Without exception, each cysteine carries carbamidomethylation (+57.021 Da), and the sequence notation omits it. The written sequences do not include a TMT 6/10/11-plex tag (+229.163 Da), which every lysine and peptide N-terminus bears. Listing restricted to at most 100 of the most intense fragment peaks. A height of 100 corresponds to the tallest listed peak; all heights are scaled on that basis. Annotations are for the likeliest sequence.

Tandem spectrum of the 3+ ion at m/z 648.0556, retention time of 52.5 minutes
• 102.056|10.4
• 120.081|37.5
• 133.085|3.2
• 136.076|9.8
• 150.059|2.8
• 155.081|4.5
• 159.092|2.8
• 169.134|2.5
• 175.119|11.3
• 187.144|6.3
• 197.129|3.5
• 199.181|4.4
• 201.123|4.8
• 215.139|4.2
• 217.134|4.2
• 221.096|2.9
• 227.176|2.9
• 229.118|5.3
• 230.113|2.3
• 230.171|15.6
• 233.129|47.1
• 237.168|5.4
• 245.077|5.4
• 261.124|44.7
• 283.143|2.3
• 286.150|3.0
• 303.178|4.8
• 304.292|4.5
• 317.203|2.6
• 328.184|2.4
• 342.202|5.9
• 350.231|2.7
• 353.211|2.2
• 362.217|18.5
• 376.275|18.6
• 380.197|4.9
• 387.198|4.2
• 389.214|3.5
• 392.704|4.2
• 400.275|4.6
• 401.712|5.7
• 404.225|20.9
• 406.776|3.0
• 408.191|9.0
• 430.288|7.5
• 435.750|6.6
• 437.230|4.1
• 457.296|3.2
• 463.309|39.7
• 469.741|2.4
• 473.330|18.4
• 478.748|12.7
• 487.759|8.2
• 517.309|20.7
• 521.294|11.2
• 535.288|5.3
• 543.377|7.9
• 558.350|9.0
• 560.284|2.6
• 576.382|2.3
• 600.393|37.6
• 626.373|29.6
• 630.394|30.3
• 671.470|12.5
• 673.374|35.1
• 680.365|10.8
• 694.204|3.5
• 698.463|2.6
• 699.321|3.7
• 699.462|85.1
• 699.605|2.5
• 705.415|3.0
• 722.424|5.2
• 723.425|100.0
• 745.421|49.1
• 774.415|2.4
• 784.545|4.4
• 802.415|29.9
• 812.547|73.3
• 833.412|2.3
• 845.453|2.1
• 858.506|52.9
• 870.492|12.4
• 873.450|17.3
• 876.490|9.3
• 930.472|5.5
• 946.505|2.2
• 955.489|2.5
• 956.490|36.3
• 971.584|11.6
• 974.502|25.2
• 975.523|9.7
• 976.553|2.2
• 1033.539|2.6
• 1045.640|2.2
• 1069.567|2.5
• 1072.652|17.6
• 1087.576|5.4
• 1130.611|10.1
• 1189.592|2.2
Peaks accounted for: 376.28: y1 | 463.31: y2 | 626.37: y3 | 723.43: y4 | 362.22: y4^2 | 870.49: y5 | 435.75: y5^2 | 1130.61: y7 | 317.20: b1 | 430.29: b2 | 543.38: b3 | 600.39: b4 | 699.46: b5 | 812.55: b6 | 1072.65: b8 | 705.42: y4-H2O | 353.21: y4-H2O^2 | 671.47: a5 | 199.18: II-CO internal | 227.18: II internal | 233.13: PY-CO internal | 261.12: PY internal | 408.19: PYF internal | 120.08: Imm-F | 136.08: Imm-Y | 230.17: tag ion
Best match: SIIGVIPYFPYSK
Chance of being right: 0.99
Monoisotopic mass: 1941.1381 Da
Precursor mass error: +3.5 ppm
Intensity explained: 51%
Organism: Rattus norvegicus
Apparently also in the isolation window: GIGTDEATIIDIITQR/3 at m/z 649.03, with 175.12: y1 | 303.18: y2 | 400.28: b2 | 404.23: y3 | 457.30: b3 | 517.31: y4 | 558.35: b4 | 630.39: y5 | 673.37: b5 | 745.42: y6 | 802.42: b6 | 858.51: y7 | 873.45: b7 | 971.58: y8 | 974.50: b8

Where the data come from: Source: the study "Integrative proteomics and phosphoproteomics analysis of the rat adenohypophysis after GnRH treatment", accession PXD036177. The sample analysed here came from Rattus norvegicus. The sample: material: adenohypophysis; multiplexed conditions: negative control and GnRH (gonadorelin) treated. The proteins had been digested by trypsin. The fragmentation method was HCD, and the measurements were made on Q Exactive HF.